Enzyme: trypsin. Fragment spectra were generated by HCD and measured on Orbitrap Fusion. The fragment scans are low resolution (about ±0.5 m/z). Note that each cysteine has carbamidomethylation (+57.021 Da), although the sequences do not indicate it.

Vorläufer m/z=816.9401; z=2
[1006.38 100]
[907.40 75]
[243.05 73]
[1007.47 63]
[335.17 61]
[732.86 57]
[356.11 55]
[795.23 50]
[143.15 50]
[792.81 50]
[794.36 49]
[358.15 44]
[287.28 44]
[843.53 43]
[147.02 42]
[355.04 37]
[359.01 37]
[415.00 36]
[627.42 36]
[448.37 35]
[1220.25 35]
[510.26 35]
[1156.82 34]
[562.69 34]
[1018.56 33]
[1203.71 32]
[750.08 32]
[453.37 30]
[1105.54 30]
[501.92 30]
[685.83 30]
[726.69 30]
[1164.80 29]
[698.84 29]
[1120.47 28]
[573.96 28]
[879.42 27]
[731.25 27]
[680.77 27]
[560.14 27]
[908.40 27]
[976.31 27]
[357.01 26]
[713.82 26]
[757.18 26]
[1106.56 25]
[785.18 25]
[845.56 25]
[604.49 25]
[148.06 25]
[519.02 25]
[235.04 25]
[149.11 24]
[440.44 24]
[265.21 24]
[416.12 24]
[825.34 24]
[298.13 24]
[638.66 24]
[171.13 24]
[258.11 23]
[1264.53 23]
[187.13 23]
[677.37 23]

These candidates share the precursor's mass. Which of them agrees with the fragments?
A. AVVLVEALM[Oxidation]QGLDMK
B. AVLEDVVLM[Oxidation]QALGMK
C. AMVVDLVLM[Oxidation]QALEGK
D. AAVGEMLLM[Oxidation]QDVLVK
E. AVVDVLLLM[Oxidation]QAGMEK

Final answer: B, AVLEDVVLM[Oxidation]QALGMK. Number of matched b and y ions: 3 for A, 12 for B, 3 for C, 4 for D and 3 for E.

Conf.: high, 99%
Fragment matches: 1006.38 (y9+); 907.40 (y8+); 1007.47 (y9+ isotope); 335.17 (y3+); 143.15 (a2+); 794.36 (y7+); 147.02 (y1+); 627.42 (b6+); 448.37 (y4+); 510.26 (b5-H2O+); 1105.54 (y10+); 908.40 (y8+ isotope); 1106.56 (y10+ isotope); 519.02 (y5+); 171.13 (b2+)